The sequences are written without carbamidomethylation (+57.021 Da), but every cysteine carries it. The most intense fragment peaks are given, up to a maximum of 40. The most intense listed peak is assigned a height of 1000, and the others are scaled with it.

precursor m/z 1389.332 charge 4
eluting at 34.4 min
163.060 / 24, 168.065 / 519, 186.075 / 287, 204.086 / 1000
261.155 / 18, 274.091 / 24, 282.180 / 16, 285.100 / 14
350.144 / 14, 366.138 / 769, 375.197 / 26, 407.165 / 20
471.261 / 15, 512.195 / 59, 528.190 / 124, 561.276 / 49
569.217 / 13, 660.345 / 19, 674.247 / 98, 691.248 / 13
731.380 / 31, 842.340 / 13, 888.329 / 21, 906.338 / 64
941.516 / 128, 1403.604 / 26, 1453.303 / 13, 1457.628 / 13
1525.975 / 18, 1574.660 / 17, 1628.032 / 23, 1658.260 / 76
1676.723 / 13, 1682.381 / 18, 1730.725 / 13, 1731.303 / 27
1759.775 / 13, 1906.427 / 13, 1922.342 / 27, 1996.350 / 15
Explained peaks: none
Shortlist: no confident match
Precursor neutral mass: 5553.299 Da

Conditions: Digest: trypsin. Frag. method: HCD.